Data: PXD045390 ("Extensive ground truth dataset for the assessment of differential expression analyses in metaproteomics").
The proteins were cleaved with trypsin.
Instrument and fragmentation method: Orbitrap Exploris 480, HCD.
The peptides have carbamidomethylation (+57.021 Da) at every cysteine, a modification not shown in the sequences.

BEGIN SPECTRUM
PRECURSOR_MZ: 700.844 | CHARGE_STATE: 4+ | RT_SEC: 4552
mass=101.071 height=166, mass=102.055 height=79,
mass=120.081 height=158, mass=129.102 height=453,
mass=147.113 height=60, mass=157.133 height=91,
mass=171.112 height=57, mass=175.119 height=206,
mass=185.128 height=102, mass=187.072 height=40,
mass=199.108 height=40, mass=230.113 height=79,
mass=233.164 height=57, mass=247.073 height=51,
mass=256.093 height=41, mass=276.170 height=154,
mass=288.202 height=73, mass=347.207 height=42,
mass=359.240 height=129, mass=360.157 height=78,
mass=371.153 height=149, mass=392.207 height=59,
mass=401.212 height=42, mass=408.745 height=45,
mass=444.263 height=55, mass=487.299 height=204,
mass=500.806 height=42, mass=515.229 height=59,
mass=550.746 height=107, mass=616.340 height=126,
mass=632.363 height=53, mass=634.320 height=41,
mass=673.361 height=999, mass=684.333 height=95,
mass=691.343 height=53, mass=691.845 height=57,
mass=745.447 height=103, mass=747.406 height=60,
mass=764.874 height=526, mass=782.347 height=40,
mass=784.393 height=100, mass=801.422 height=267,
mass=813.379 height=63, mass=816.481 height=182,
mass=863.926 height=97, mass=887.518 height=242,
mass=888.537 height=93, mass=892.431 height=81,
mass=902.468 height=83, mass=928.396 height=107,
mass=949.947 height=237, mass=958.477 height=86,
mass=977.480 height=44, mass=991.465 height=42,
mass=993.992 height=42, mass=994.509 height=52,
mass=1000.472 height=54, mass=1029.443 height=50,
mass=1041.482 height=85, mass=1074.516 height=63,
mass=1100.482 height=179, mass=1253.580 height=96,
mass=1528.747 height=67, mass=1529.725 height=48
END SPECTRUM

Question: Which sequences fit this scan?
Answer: {"FKAETGIAYRDFEPTGDTQGEQAIR": "confident"}

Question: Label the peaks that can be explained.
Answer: 101.071 immonium Q, 102.055 immonium E, 120.081 immonium F, 171.112 internal GI, 175.119 y1, 187.072 internal GE, 199.108 internal PT, 230.113 b4-NH3^2, 276.170 b2, 288.202 y2, 347.207 b3, 359.240 y3, 371.153 internal PTGD, 392.207 y7-H2O^2, 401.212 y7^2, 487.299 y4, 616.340 y5, 634.320 b6, 673.361 y6, 691.343 b12-H2O^2, 691.845 b12-NH3^2, 747.406 b7, 764.874 b13^2, 784.393 y7-NH3, 801.422 y7, 863.926 b15^2, 892.431 b16^2, 902.468 y8, 949.947 b17^2, 991.465 b18-H2O^2, 1000.472 b18^2, 1074.516 y10, 1528.747 b13
Probably co-isolated: LADENKNDEALAALDKLEK, charge 3, m/z 700.70; its peaks: 147.113 y1, 185.128 b2, 632.363 y5, 745.447 y6, 816.481 y7, 887.518 y8, 1029.443 b9, 1100.482 b10